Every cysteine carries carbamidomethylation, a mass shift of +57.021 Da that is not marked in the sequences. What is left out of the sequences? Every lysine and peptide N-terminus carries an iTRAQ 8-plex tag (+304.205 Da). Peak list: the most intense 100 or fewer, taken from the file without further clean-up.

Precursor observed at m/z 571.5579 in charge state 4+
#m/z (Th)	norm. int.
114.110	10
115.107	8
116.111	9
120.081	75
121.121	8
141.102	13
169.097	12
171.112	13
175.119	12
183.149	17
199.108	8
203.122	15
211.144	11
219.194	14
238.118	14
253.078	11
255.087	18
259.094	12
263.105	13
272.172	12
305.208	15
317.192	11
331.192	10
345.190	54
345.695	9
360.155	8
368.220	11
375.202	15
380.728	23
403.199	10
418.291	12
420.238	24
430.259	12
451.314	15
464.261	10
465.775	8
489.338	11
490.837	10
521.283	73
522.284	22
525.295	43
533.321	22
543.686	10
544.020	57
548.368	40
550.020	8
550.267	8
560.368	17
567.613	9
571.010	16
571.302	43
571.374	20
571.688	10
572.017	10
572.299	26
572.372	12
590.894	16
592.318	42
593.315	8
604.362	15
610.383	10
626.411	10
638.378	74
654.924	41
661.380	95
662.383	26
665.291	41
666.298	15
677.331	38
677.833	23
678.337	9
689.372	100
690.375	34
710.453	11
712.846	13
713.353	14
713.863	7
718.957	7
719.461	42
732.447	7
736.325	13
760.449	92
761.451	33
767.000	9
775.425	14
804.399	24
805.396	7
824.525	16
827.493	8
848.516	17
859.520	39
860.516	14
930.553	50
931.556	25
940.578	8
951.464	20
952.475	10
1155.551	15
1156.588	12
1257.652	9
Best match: DLAGVVAPTGFFDPAGFAAR - confident, 99%
Elemental formula: C99[13C]7H159N26[15N]O29
Precursor error: +1.0 ppm
Bond coverage: 16 of 19
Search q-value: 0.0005
Organism: Phaeodactylum tricornutum
Precursor neutral mass: 2282.202 Da
Ions assigned: reporter 114.110, reporter 115.107, reporter 116.111, reporter 121.121, int(AP-CO) 141.102, int(AP) 169.097, int(VA) 171.112, y(1)+ 175.119, int(PT) 199.108, y(3)+ 317.192, y(7)++ 345.190, y(7)++ iso1 345.695, int(FDP) 360.155, int(PTGF) 403.199, b(1)+ 420.238, y(4)+ 464.261, y(5)+ 521.283, y(5)+ iso1 522.284, b(2)+ 533.321, int(PTGFF) 550.267, y(6)+ 592.318, b(3)+ 604.362, b(4)+ 661.380, b(4)+ iso1 662.383, int(PTGFFD) 665.291, int(PTGFFD) iso1 666.298, y(13)++ 677.331, y(13)++ iso1 677.833, y(13)++ iso2 678.337, y(7)+ 689.372, y(7)+ iso1 690.375, y(14)++ 712.846, y(14)++ iso1 713.353, b(5)+ 760.449, b(5)+ iso1 761.451, y(8)+ 804.399, y(8)+ iso1 805.396, b(6)+ 859.520, b(6)+ iso1 860.516, b(7)+ 930.553, b(7)+ iso1 931.556, y(9)+ 951.464, y(9)+ iso1 952.475, y(11)+ 1155.551

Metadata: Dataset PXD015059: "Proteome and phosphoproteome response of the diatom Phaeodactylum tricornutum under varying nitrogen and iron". Sample organism: Phaeodactylum tricornutum. The digest was prepared with trypsin. Instrument | LTQ Orbitrap Velos.